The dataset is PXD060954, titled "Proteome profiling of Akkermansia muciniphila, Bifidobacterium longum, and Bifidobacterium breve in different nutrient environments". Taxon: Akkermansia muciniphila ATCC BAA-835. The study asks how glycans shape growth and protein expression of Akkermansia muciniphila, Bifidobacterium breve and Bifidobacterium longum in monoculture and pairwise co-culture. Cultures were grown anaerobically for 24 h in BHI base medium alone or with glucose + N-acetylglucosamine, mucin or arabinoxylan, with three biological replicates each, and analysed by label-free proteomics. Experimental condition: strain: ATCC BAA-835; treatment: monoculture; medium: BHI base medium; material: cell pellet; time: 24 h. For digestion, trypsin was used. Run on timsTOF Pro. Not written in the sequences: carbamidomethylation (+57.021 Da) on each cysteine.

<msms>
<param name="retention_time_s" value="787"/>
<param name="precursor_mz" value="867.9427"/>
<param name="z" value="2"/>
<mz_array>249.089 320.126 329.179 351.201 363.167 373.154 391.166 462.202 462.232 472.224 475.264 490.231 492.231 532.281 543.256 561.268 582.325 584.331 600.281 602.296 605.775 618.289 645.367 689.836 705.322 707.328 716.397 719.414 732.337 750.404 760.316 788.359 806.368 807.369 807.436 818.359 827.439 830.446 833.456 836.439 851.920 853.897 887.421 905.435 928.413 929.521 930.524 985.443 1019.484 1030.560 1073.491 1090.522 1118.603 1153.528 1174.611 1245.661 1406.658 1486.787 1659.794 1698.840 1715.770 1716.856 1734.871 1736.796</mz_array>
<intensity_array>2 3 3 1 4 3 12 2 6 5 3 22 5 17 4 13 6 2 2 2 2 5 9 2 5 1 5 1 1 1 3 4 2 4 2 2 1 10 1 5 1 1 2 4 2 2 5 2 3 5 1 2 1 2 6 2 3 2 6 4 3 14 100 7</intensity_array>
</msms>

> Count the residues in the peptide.
Peptide length = 18 residues.

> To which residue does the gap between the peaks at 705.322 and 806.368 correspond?
With a residue mass of 101.048, threonine (T) matches the gap of 101.046.

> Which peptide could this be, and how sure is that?
TM[Oxidation]AAVAGSTVNALGTAQR (almost certain)

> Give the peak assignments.
precursor 1734.871, b5 490.231, y5 532.281, b6 561.268, b4 391.166, y8 830.446, y6 645.367, y12 1174.611, a5 462.232, y7 716.397, b5-H2O 472.224, b7 618.289, y10 1030.560, b8 705.322, a4 363.167, b6-H2O 543.256, b10 905.435, b9-H2O 788.359, y4 475.264, b4-H2O 373.154, b3 320.126, b11 1019.484, b7-H2O 600.281, y16 1486.787, b2 249.089, b10-H2O 887.421, y13 1245.661, b12 1090.522, b9 806.368, y9 929.521, b12-NH3 1073.491

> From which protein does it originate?
Outer membrane autotransporter barrel domain protein (Amuc_1283, B2URM3), residues 2687 to 2704.

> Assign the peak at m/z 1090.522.
m/z 1090.522 is identified as b12, representing the first 12 residues (TMAAVAGSTVNA), charge 1+.